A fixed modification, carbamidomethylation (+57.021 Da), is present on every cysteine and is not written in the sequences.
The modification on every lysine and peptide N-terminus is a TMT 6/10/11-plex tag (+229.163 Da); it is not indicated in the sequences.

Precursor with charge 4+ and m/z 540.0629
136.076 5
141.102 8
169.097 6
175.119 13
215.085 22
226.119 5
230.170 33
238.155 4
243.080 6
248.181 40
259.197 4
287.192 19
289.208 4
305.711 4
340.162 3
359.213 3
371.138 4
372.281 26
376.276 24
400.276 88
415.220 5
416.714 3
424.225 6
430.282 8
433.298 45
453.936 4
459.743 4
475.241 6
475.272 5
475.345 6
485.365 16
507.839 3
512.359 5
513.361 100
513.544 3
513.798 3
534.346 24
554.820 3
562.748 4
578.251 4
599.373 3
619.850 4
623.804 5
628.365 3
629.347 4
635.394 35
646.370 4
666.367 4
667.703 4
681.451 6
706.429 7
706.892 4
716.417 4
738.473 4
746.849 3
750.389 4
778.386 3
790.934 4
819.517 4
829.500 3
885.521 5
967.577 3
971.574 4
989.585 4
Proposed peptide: GLIPAGTQHSM(ox)IATTGK
Reliability: 0.90
PTMs: oxidation on M11
Molecular formula: C88[13C]8H163N23[15N]2O28S
Monoisotopic mass: 2156.2029 Da
Bond coverage: 12 of 16
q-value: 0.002
Taxon: Homo sapiens
Observed mass: 2156.222 Da
Order not fixed by the main ion series: P4-A5, T7-Q8, H9-M11
Identified fragments:
141.102 → int PA-CO
169.097 → int PA
226.119 → int PAG
230.170 → intact tag
259.197 → a1
287.192 → b1
372.281 → a2
376.276 → y1
400.276 → b2
433.298 → y2
485.365 → a3
513.361 → b3
534.346 → y3
635.394 → y4
681.451 → b5
706.429 → y5
738.473 → b6
819.517 → y6
967.577 → b8
989.585 → y8-CH4SO

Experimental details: The sample is from Homo sapiens. Conditions of this sample: material: lung tissue; clinical group: never-smoker lung adenocarcinoma without EGFR or ALK alteration; extract: tryptic peptides, high-pH reversed-phase fraction, global proteome; fraction: 20. For digestion, trypsin was used. The peptide ions were fragmented by HCD; the mass spectrometer was Q Exactive.